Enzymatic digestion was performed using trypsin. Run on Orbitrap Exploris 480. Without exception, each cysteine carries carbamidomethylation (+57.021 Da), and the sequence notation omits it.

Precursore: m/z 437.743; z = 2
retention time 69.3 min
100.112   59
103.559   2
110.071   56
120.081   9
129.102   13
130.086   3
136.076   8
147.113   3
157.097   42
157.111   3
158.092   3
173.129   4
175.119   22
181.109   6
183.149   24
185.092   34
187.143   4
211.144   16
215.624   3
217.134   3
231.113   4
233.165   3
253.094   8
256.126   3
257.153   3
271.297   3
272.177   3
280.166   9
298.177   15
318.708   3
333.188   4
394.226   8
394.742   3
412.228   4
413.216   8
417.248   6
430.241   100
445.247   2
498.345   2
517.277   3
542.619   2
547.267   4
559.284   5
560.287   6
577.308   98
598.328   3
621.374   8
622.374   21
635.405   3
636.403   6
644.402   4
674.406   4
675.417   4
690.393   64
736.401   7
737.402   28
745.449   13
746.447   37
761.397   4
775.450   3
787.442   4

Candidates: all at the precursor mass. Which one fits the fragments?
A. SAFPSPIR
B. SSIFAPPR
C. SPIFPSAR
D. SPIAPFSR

C, SPIFPSAR. b and y ions matched: 3 for A, 3 for B, 11 for C and 7 for D.

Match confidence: 0.99
Ions assigned:
  175.119 y1
  333.188 y3
  430.241 y4
  215.624 y4++
  577.308 y5
  690.393 y6
  787.442 y7
  394.226 y7++
  185.092 b2
  298.177 b3
  445.247 b4
  158.092 y1-NH3
  412.228 y4-H2O
  413.216 y4-NH3
  560.287 y5-NH3
  280.166 b3-H2O
  157.097 a2
  417.248 a4
  183.149 internal PI-CO
  211.144 internal PI
  120.081 immonium F